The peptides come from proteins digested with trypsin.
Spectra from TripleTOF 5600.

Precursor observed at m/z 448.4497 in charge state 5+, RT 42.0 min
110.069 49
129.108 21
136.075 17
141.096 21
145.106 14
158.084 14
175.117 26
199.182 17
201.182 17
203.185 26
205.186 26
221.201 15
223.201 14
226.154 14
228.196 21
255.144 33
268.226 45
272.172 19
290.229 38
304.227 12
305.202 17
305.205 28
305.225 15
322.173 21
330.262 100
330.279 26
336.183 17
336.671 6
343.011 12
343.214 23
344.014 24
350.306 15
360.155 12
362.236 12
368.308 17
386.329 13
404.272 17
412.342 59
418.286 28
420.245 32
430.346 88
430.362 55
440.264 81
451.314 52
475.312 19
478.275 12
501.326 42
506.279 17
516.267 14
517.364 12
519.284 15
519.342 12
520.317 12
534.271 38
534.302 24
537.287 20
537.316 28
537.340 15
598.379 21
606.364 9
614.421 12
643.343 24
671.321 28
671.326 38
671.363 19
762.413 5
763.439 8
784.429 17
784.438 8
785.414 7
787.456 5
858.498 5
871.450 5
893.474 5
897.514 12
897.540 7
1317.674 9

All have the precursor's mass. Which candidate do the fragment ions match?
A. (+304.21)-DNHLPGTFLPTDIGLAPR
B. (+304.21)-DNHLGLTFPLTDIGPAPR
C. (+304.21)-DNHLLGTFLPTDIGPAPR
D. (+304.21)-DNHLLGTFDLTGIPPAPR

D. b and y ions with a match: 6 for A, 7 for B, 9 for C and 11 for D.

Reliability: 99%
Peak annotations: 110.07 immonium H | 175.12 y1 | 255.14 y2-NH3 | 272.17 y2 | 343.21 y3 | 420.25 b1 | 440.26 y4 | 516.27 b2-H2O | 519.28 b7-H2O^2+ | 537.32 y5 | 643.34 a3 | 671.36 y13^2+ | 784.43 b4 | 784.44 y15^2+ | 897.51 b5 | 1317.67 b9